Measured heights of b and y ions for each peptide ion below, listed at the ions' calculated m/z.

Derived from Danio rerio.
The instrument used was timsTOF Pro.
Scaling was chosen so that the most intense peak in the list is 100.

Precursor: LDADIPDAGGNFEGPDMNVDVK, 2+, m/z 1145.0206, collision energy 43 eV
229.118 18 b2
246.181 25 y2
300.155 19 b3
361.208 38 y3
415.182 24 b4
460.277 28 y4
528.266 100 b5
574.320 31 y5
625.319 10 b6
705.360 10 y6
740.346 17 b7
811.383 13 b8
820.387 4 y7
868.405 9 b9
917.440 9 y8
925.426 7 b10
974.461 21 y9
1039.469 13 b11
1103.504 9 y10
1186.537 3 b12
1250.572 18 y11
1315.580 3 b13
1421.637 7 y13
1478.658 4 y14
1549.695 3 y15
1584.681 12 b16

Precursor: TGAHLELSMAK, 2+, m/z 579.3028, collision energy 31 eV
218.150 43 y2
349.190 18 y3
367.172 73 b4
436.222 40 y4
480.257 49 b5
549.307 82 y5
609.299 66 b6
678.349 44 y6
722.383 100 b7
791.433 69 y7
809.415 69 b8
928.492 22 y8
940.456 60 b9
1011.493 42 b10
1056.551 10 y10

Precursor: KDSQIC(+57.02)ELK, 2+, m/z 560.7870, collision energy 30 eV
244.129 19 b2
260.197 94 y2
389.239 62 y3
549.270 83 y4
572.304 26 b5
662.354 38 y5
732.334 68 b6
790.413 68 y6
861.377 32 b7
877.445 100 y7
992.472 57 y8

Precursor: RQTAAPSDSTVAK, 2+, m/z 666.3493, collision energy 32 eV
386.215 59 b3
418.266 100 y4
457.252 50 b4
505.298 75 y5
528.289 82 b5
712.374 98 b7
827.401 23 b8
914.433 57 b9
1015.480 93 b10
1114.549 41 b11

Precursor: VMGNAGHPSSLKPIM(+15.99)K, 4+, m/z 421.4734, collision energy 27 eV
294.148 51 y2
316.694 24 y5(2+)
407.232 9 y3
416.752 17 y7(2+)
504.285 100 y4
508.794 36 y9(2+)
577.324 35 y10(2+)
590.301 8 b12(2+)
605.834 14 y11(2+)
632.380 25 y5
641.353 19 y12(2+)
695.369 20 b14(2+)
698.374 15 y13(2+)
726.885 21 y14(2+)
832.496 17 y7
851.383 3 b9
919.528 19 y8
1016.581 30 y9

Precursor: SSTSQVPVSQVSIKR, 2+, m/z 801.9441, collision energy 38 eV
276.119 6 b3
303.214 9 y2
363.151 8 b4
416.298 5 y3
491.210 15 b5
503.330 5 y4
590.278 25 b6
602.398 7 y5
730.457 2 y6
817.489 6 y7
873.431 3 b9
916.557 1 y8
1013.610 100 y9
1100.558 2 b11
1112.679 8 y10
1240.737 5 y11
1327.769 2 y12

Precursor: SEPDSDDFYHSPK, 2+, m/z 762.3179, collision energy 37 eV
217.082 82 b2
244.166 42 y2
331.198 90 y3
429.162 45 b4
468.257 77 y4
516.194 53 b5
631.221 100 b6
631.320 55 y5
778.388 60 y6
893.316 38 b8
893.415 40 y7
1008.442 43 y8
1095.474 78 y9
1210.501 18 y10
1280.470 30 b11
1307.554 48 y11

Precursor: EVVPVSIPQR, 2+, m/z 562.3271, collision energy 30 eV
229.118 17 b2
303.178 9 y2
328.187 15 b3
400.230 21 y3
425.239 17 b4
513.314 22 y4
524.308 9 b5
600.346 45 y5
699.415 18 y6
796.468 100 y7
895.536 16 y8

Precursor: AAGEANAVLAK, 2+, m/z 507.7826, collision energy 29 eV
218.150 4 y2
329.146 13 b4
331.234 9 y3
430.302 46 y4
501.340 21 y5
514.226 14 b6
585.263 6 b7
615.382 41 y6
684.331 4 b8
686.420 45 y7
797.415 8 b9
815.462 29 y8
868.452 4 b10
872.484 100 y9
943.521 10 y10

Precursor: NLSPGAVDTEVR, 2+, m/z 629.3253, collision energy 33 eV
228.134 41 b2
274.187 38 y2
315.166 100 b3
403.230 25 y3
412.219 24 b4
469.241 25 b5
504.278 85 y4
540.278 7 b6
619.305 45 y5
639.346 27 b7
718.373 9 y6
789.410 39 y7
846.432 20 y8
943.484 46 y9
1030.516 17 y10

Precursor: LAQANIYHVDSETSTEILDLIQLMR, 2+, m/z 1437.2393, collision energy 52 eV
498.267 26 b5
547.302 26 y4
660.386 97 y5
773.470 100 y6
888.497 24 y7
1010.542 26 b9
1344.755 24 y11